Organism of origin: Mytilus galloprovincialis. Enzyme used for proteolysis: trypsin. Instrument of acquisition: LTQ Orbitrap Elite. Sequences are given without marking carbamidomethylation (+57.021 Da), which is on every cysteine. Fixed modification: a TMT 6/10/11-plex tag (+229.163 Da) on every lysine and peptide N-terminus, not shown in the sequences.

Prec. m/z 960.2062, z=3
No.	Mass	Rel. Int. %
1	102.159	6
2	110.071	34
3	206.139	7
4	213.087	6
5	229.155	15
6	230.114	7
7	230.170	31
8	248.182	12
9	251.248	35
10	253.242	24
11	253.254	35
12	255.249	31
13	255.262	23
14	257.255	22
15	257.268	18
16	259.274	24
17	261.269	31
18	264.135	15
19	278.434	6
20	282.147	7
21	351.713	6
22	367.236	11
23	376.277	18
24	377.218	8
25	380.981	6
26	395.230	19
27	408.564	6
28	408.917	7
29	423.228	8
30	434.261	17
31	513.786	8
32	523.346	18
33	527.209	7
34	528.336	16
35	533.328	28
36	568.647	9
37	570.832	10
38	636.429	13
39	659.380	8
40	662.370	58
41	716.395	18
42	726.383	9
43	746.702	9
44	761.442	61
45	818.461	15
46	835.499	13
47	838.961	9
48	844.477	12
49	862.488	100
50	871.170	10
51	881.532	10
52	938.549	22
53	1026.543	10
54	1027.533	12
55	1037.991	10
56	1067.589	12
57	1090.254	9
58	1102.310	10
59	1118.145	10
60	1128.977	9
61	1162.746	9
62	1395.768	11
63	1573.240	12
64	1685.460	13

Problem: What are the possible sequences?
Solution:
  GFVEVTPPSLVQTQVEGGSTLFK, probability 99%

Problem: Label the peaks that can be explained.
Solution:
376.28: y1 +K
523.35: y2 +F
636.43: y3 +L
881.53: y6 +GST
938.55: y7 +G
1067.59: y8 +E
1395.77: y11 +TQV
434.26: b2 +GF
533.33: b3 +V
662.37: b4 +E
761.44: b5 +V
862.49: b6 +T
844.48: b6-H2O
264.14: internal PPS-H2O
282.15: internal PPS
395.23: internal VTPP
230.17: whole tag